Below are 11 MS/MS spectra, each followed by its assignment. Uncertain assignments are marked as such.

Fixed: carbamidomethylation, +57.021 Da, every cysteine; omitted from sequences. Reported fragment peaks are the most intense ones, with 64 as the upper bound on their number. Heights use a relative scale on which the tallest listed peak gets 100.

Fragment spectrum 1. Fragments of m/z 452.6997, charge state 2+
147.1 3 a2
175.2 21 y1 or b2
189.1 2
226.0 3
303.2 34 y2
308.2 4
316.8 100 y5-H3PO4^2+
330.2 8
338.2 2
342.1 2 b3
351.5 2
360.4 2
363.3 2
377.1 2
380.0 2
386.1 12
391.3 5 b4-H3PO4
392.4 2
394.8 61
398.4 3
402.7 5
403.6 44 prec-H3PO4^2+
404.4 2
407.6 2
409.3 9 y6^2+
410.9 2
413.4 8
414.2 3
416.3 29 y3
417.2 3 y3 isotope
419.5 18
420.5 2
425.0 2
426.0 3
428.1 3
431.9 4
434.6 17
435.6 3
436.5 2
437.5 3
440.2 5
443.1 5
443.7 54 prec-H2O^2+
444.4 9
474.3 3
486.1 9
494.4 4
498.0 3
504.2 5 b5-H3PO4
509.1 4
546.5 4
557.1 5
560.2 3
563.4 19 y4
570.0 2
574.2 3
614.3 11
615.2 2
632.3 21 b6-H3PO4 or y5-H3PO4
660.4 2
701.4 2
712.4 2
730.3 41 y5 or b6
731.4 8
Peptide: SSS[Phospho]FLQR
Confidence: probable, 95%
Modifications: phosphorylation on S3; Theoretical neutral mass: 903.3851 Da; Order not fixed by the main ion series: S2-S3, Q6-R7

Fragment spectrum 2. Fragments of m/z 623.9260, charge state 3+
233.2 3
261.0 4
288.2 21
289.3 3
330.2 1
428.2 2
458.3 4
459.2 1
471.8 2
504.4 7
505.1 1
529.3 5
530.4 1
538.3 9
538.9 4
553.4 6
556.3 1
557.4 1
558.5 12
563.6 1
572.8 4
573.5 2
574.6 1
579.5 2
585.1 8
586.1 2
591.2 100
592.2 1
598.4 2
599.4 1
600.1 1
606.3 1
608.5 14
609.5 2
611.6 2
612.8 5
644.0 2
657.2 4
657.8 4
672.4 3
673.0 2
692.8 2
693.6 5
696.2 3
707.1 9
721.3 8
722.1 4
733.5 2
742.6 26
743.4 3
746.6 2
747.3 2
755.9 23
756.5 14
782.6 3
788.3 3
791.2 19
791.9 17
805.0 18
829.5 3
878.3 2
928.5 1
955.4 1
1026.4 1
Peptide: no confident match

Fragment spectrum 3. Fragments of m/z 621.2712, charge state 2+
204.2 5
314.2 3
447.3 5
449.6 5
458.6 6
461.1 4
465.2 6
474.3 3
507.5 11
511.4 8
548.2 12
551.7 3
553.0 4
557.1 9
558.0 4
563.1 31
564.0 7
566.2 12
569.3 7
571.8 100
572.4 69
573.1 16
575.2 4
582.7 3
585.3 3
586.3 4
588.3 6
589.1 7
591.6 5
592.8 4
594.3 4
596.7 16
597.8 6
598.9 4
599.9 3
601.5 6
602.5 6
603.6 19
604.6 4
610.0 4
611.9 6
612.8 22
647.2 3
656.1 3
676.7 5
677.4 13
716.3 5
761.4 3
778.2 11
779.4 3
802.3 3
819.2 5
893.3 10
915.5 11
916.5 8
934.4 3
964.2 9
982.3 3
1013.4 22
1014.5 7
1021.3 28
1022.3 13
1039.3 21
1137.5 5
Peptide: unassigned

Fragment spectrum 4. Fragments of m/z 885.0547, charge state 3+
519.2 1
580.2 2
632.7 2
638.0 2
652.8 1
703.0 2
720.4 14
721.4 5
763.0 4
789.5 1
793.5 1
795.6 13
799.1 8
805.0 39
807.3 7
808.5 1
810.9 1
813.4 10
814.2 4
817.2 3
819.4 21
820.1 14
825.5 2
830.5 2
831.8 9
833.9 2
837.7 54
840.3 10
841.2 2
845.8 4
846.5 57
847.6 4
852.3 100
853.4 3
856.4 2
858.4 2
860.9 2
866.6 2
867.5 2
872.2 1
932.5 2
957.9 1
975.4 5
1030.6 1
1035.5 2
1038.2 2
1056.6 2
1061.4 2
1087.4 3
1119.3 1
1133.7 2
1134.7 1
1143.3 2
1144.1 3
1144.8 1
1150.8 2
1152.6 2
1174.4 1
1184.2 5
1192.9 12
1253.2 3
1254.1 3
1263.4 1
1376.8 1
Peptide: no peptide assigned

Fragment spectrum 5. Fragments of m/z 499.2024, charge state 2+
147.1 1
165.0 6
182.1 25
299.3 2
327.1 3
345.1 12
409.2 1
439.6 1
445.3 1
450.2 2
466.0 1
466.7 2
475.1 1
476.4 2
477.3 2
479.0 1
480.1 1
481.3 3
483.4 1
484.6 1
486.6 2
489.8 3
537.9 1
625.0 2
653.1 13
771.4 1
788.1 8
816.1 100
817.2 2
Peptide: not identified

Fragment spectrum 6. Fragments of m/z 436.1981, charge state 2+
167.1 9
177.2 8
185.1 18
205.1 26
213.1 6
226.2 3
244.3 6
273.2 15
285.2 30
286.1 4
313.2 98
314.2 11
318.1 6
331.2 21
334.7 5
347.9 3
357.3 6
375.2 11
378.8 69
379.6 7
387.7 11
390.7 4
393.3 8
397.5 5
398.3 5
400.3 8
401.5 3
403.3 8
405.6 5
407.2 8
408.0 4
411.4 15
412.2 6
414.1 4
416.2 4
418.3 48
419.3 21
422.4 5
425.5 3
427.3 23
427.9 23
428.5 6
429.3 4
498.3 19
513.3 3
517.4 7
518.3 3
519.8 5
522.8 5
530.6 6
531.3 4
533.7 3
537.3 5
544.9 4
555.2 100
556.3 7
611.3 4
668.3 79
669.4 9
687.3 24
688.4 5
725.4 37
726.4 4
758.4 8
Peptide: no peptide assigned

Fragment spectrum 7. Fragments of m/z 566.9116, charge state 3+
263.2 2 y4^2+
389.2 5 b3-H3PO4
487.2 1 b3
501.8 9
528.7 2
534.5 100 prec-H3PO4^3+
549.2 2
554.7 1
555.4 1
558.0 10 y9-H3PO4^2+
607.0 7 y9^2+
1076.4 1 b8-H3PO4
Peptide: RYS[Phospho]PPYYS[Phospho]PPRR
Confidence: likely, 65%
Alternatives: RYS[Phospho]PPY[Phospho]YSPPRR (unlikely, 5%); RYS[Phospho]PPYY[Phospho]SPPRR (unlikely, 5%)
The fragments leave the site open.

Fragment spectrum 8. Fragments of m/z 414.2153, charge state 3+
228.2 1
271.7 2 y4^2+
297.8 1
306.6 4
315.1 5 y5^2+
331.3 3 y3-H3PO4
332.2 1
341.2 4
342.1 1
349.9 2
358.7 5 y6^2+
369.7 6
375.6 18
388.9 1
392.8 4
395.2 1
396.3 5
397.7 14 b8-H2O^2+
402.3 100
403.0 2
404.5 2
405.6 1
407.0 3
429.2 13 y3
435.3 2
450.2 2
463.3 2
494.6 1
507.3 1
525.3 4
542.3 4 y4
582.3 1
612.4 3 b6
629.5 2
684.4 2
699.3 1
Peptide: KVPSLSSLSS[Phospho]R
Confidence: probable, 95%
Modifications: phosphorylation on S10; Theoretical neutral mass: 1239.6224 Da; Order not fixed by the main ion series: K1-L5, S9-R11

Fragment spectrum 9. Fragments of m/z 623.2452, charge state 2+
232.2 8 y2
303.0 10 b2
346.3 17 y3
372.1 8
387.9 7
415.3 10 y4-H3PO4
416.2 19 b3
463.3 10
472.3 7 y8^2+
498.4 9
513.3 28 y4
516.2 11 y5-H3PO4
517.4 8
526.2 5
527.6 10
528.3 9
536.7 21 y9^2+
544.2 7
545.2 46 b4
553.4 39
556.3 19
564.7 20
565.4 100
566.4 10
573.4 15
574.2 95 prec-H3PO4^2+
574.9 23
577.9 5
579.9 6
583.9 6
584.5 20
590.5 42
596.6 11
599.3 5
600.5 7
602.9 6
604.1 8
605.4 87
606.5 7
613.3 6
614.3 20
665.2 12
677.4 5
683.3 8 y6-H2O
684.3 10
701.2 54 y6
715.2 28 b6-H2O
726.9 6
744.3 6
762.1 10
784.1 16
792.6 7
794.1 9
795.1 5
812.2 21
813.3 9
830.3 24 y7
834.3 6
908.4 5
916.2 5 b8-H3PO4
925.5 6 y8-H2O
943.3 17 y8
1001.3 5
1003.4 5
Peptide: [Acetyl]-MELESTS[Phospho]NGR
Confidence: likely, 70%
Alternatives: [Acetyl]-MELES[Phospho]TSNGR (unlikely, 20%); [Acetyl]-MELEST[Phospho]SNGR (unlikely, 5%)
The fragments leave the site open.

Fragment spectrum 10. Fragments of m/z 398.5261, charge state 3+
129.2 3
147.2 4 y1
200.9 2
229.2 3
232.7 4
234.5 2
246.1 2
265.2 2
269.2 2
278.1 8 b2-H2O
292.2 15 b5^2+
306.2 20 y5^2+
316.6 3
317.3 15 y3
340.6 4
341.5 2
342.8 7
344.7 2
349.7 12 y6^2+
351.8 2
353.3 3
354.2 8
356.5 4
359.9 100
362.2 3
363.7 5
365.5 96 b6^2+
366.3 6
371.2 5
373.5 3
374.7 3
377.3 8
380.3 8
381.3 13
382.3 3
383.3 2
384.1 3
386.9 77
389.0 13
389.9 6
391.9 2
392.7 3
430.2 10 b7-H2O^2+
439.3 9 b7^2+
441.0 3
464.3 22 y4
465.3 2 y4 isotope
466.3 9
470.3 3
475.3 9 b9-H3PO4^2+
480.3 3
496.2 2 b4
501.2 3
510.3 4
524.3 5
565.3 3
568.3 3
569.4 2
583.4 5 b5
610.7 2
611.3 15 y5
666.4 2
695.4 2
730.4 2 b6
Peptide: KS[Phospho]SLSFM[Oxidation]GIK
Confidence: possible, 55%
Alternatives: KSS[Phospho]LSFM[Oxidation]GIK (possible, 40%)
The fragments leave the site open.

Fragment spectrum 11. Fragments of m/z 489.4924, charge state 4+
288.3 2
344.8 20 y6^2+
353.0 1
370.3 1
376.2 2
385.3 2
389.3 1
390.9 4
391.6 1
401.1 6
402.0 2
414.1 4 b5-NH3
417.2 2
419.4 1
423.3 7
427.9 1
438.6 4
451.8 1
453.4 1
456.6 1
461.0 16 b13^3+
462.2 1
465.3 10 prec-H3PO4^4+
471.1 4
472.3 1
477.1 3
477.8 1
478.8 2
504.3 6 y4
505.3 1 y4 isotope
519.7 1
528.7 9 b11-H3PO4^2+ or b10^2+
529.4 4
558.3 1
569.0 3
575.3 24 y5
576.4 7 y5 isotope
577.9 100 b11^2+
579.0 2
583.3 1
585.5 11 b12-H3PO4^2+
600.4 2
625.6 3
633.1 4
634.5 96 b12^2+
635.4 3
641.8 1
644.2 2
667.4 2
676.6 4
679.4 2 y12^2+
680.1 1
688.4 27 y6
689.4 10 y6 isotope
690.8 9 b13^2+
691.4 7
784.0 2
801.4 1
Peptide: KASSGS[Phospho]ADRDVILADLEK
Confidence: unlikely, 35%
Alternatives: KASS[Phospho]GSADRDVILADLEK (unlikely, 30%); KAS[Phospho]SGSADRDVILADLEK (unlikely, 30%)
The fragments leave the site open.

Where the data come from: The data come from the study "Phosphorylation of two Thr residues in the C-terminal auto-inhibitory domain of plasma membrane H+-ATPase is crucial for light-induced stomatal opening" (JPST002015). The material is from Arabidopsis thaliana. The digest was prepared with trypsin. Spectrometer: LTQ Orbitrap. Fragment tolerance: 0.5 m/z.